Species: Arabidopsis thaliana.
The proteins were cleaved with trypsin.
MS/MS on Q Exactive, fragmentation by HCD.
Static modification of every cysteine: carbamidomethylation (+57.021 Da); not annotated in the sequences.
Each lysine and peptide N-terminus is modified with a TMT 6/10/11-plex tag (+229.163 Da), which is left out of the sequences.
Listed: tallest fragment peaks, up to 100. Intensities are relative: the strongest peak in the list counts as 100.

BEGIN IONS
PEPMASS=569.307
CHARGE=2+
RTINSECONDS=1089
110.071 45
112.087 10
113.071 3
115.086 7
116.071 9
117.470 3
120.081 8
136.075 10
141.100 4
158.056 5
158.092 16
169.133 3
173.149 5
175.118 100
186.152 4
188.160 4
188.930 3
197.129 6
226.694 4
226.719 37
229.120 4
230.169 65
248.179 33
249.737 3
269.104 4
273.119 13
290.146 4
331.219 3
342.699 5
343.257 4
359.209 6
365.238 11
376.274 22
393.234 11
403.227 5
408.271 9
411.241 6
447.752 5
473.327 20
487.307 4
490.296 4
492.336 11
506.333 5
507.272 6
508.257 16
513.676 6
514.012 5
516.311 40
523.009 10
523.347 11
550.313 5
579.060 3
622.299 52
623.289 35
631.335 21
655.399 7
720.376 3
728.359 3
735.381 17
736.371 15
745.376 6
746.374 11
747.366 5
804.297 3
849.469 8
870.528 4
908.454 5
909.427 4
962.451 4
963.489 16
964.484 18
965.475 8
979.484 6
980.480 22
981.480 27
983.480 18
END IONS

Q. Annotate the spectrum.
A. y1 175.118; y2 290.146; y3 403.227; y4 516.311; y5 631.335; y6 745.376; b1 393.234; b2 507.272; b3 622.299; b4 735.381; b6 963.489; y1-NH3 158.092; y2-NH3 273.119; y6-NH3 728.359; a1 365.238; immonium R-NH3 112.087; immonium Y 136.075; cleaved tag 230.169; b6 isotope 964.484; b6 2nd isotope 965.475

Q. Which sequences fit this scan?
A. YNDLLDR, 0.99

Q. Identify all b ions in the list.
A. b1, b2, b3, b4 and b6.